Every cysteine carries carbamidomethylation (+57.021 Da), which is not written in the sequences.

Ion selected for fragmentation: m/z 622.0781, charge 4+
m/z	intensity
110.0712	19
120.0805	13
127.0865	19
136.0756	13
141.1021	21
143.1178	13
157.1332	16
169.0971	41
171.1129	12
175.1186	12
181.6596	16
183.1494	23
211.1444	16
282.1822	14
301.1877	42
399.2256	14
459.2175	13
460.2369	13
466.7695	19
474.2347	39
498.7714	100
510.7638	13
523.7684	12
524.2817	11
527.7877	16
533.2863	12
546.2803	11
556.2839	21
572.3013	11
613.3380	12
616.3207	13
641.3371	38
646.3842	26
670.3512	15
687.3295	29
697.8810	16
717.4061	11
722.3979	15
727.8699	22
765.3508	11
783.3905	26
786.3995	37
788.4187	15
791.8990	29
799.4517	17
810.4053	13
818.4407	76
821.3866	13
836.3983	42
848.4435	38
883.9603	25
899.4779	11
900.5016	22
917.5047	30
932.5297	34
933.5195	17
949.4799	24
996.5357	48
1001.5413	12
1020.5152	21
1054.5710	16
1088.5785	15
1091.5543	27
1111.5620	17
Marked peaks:
y1	175.1186
y3	459.2175
y4	572.3013
y5	687.3295
y6	786.3995
y7	899.4779
y8	996.5357
y8^2	498.7714
y9	1111.5620
y9^2	556.2839
y11^2	641.3371
y12^2	697.8810
b8	765.3508
b9	836.3983
b10	949.4799
b11	1020.5152
b11^2	510.7638
b12	1091.5543
b12^2	546.2803
y6-CH4SO	722.3979
y8-CH4SO^2	466.7695
internal LGLD	399.2256
internal PGHGLA	533.2863
imm(H)	110.0712
Peptide: SSEPGHGLALAALGLDPIVDLHM(+15.99)R
Match confidence: 99%
Other possibilities: none close
PTMs: oxidation on M23
Chemical formula: C108H177N31O34S
Matched intensity: 41%
Bond coverage: 14 of 23
Source protein: Nicotinate-nucleotide--dimethylbenzimidazole phosphoribosyltransferase (cobT, P9WP85)
Residues: 288-311
Organism: Mycobacterium tuberculosis

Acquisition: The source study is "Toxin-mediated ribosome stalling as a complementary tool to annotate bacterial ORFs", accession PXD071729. The sample analysed here came from Mycobacterium tuberculosis H37Rv. Cleavage enzyme: trypsin. Note that the instrument was Orbitrap Eclipse.